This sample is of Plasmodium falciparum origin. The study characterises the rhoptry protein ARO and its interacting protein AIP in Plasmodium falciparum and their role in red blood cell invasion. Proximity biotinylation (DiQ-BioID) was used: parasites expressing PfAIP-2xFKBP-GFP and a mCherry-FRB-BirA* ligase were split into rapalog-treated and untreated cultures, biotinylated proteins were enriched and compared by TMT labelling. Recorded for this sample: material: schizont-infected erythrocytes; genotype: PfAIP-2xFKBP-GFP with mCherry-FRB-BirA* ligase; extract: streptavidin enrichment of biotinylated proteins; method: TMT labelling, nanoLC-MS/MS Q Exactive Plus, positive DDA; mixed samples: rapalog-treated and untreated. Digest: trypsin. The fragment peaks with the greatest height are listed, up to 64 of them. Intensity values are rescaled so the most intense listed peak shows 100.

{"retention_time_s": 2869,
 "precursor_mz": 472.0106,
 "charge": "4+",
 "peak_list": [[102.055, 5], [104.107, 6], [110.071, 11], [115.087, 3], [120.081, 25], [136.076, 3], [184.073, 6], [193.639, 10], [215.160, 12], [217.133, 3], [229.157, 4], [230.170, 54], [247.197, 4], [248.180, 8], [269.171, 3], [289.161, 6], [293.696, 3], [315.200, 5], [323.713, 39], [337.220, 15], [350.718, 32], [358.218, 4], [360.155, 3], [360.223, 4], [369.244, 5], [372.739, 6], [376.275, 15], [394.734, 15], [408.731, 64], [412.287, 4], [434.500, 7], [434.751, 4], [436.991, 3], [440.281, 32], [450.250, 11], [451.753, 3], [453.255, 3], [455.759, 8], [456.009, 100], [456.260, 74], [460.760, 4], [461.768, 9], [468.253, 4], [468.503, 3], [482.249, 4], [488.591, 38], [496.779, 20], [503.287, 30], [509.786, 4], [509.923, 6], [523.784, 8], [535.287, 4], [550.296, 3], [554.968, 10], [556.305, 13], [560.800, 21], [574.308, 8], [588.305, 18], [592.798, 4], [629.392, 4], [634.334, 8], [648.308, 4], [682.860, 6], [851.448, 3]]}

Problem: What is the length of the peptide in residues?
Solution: It contains 11 residues.

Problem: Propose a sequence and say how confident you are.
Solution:
  [+229.1629]-RAPFDM[+15.9949]FENRK[+229.1629]	99%

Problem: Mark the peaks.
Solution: 102.055: imm E, 120.081: imm F, 193.639: b1++, 229.157: b2++, 230.170: cleaved tag, 269.171: b3-NH3++, 315.200: y3-NH3++, 323.713: y3++, 360.155: internal-PFD, 376.275: y1+, 408.731: b5++, 440.281: b2-NH3+, 453.255: y5-NH3++, 456.009: parent-CH4SO++++, 456.260: parent-CH4SO++++ M+1, 461.768: y5++, 482.249: b6++, 503.287: y6-CH4SO++, 535.287: y6++, 560.800: y7-CH4SO++, 592.798: y7++, 629.392: y3-NH3+

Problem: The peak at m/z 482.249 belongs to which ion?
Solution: m/z 482.249 is identified as b6++, representing the first 6 residues (RAPFDM), charge 2+.

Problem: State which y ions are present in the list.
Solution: y1, y3, y5, y6 and y7.

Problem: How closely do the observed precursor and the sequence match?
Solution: The calculated m/z is 472.0093, so the error is +2.7 ppm.

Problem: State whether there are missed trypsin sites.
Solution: The count is 2, after R1 and R10.